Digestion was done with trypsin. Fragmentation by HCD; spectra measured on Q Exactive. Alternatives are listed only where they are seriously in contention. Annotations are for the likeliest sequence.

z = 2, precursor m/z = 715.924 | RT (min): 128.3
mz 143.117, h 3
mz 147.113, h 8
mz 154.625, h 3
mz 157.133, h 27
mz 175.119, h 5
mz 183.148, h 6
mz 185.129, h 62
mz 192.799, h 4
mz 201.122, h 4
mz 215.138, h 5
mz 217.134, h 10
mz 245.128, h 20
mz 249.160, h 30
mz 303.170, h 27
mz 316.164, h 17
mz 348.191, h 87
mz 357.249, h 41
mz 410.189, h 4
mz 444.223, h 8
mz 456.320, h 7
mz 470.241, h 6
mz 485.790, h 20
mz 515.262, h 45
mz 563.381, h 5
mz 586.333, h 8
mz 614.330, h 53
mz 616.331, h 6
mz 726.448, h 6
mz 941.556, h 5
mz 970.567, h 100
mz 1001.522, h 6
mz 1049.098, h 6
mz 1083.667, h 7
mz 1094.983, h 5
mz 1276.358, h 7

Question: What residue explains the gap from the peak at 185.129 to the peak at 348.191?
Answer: Taking the difference yields 163.062, in agreement with tyrosine (Y), residue mass 163.063.

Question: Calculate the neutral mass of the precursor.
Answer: 1429.833 Da, from (m/z − 1.00728) × 2.

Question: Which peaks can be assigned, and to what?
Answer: y1 at 147.11, y3 at 357.25, y4 at 456.32, y7 at 726.45, y9 at 970.57, y9 2+ at 485.79, y10 at 1083.67, b2 at 185.13, b3 at 348.19, a2 at 157.13, int(PF-CO) at 217.13, int(PF) at 245.13, int(PFA) at 316.16, int(PFAQ) at 444.22, int(PFAQA) at 515.26, int(PFAQAV) at 614.33

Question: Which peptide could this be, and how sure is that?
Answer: AIYIPFAQAVPLK
Estimated probability: 0.99

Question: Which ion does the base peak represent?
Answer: The peak at m/z 970.567 is assigned to y9, which represents the last 9 residues (PFAQAVPLK), charge 1+.

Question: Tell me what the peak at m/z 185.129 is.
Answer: The ion b2 gives the peak at m/z 185.129; it corresponds to the first 2 residues (AI), charge 1+.

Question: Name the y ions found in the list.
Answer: y1, y3, y4, y7, y9 and y10.